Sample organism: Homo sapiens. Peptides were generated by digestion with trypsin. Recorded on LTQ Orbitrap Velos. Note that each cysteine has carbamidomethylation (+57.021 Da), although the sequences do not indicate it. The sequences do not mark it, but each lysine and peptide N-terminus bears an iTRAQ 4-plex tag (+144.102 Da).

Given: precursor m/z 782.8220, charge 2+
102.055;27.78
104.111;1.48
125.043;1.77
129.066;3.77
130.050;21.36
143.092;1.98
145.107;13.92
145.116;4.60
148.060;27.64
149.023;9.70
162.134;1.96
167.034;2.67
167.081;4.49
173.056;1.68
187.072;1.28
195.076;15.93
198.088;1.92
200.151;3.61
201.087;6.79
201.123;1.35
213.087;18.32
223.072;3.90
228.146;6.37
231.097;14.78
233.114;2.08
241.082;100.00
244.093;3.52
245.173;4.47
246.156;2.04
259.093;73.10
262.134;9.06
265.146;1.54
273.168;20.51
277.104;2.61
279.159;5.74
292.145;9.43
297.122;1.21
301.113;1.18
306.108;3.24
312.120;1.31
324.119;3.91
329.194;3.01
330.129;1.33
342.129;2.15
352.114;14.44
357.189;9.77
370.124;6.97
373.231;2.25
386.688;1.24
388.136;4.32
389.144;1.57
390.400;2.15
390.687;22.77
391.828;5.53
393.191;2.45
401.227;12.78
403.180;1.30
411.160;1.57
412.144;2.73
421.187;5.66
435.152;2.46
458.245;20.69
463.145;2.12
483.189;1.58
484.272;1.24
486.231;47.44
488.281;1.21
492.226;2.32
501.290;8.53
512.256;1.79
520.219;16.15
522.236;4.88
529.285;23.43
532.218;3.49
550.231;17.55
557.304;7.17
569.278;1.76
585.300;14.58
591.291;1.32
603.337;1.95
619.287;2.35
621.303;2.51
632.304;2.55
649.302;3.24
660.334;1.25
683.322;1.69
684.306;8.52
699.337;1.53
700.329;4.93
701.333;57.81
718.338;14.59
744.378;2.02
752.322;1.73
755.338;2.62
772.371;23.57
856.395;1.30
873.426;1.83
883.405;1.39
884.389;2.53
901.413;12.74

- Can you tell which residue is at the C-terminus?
  It is glutamate (E).

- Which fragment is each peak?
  [(102.06, "E immonium"), (130.05, "y1-H2O"), (148.06, "y1"), (244.09, "internal-AGD"), (245.17, "a1"), (259.09, "y2-H2O"), (273.17, "b1"), (277.10, "y2"), (301.11, "internal-GAGD"), (312.12, "internal-AEE-H2O"), (330.13, "internal-AEE"), (373.23, "a2"), (388.14, "y3-H2O"), (401.23, "b2"), (458.25, "b3"), (501.29, "a4"), (512.26, "b4-NH3"), (529.29, "b4"), (569.28, "b5-NH3"), (683.32, "b6-H2O"), (684.31, "b6-NH3"), (701.33, "b6"), (744.38, "a7"), (755.34, "b7-NH3"), (772.37, "b7"), (883.41, "b8-H2O"), (884.39, "b8-NH3"), (901.41, "b8")]

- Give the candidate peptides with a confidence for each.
  QQGAGDAEEEEEE - firm, 99%

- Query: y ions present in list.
  y1 and y2.